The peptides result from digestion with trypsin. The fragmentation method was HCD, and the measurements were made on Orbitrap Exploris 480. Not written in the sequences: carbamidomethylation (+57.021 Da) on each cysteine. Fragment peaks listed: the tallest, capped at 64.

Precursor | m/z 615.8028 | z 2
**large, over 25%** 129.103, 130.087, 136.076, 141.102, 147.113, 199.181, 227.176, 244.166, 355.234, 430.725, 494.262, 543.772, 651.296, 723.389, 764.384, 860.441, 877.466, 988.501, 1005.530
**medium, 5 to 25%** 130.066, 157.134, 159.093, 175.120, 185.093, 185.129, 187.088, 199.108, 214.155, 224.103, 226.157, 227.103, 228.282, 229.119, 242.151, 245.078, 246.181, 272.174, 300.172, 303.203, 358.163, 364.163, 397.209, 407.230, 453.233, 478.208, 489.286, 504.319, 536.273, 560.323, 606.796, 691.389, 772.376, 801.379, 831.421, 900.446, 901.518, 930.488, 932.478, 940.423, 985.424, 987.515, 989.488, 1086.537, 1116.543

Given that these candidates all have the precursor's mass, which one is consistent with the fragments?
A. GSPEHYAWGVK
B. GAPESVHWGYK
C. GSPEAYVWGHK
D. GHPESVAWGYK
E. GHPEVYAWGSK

The answer is A, GSPEHYAWGVK.

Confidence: 99%
Marked peaks:
* 147.11 = y1
* 543.77 = y9(2+)
* 130.09 = y1-NH3
* 860.44 = y7
* 430.73 = y7(2+)
* 129.10 = y1-H2O
* 723.39 = y6
* 136.08 = Y immonium
* 606.80 = prec-H2O(2+)
* 489.29 = y4
* 560.32 = y5
* 989.49 = y8
* 985.42 = b9
* 1086.54 = y9
* 303.20 = y3
* 364.16 = int PEH
* 478.21 = int YAWG
* 159.09 = W immonium
* 224.10 = b3-H2O
* 246.18 = y2